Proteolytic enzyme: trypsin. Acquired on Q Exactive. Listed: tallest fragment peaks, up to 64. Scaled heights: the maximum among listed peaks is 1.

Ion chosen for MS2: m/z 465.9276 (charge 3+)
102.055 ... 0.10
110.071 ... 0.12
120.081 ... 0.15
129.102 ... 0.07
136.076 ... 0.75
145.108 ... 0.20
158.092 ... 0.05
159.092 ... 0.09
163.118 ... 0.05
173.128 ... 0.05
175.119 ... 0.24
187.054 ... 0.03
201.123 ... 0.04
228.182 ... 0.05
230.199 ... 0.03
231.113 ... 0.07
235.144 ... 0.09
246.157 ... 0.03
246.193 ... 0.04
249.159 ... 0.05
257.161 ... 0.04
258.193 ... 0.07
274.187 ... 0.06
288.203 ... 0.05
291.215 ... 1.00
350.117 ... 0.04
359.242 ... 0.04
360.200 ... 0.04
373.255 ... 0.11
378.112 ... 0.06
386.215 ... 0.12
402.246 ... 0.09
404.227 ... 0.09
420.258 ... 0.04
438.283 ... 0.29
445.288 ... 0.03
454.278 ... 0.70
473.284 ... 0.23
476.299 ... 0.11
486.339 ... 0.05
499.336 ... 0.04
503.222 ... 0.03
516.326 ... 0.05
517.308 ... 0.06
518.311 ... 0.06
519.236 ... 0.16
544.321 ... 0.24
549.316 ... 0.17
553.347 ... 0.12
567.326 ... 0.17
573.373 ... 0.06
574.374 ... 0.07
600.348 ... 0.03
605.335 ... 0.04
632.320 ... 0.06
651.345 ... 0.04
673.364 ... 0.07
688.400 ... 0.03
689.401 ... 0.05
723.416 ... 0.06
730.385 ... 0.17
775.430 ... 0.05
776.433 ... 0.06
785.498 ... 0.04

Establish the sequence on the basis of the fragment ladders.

The uncharged mass of the precursor at m/z 465.9276 (3+) is 1394.761 Da.

From the C-terminus, the y series, with water plus one proton (19.018) as its origin:
y1 291.215: +272.197 = K(+144.10)
y2 438.283: +147.068 = F
y3 567.326: +129.043 = E
y? 723.416: +156.090 = a gap that fits R, or G + V (order open)
From the last y ion to the whole peptide (MH+): 672.35 = a gap (residues unknown)

b-ion series, N-terminus onward, starting at 1.007 (a proton):
b1 258.193: +257.186 = L/I with the terminal +144.10
b2 359.242: +101.049 = T
b3 473.284: +114.042 = N
b4 544.321: +71.037 = A
b5 673.364: +129.043 = E
b6 730.385: +57.021 = G

Joining the ladders at b 730.385 and y 567.326: 99.06 = V

Matched peptide: [iTRAQ4plex]-LTNAEGVEFK[iTRAQ4plex]. Calculated mass: 1394.765 Da. Telling L from I takes more than these masses.

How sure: 99%
Peak assignments:
- imm E, 102.055
- imm F, 120.081
- tag ion, 145.108
- a1, 230.199
- b1, 258.193
- y1-NH3, 274.187
- y1, 291.215
- b2, 359.242
- y2, 438.283
- a3, 445.288
- b3, 473.284
- a4, 516.326
- b4, 544.321
- y3-H2O, 549.316
- y3, 567.326
- b5, 673.364
- y5, 723.416
- b6, 730.385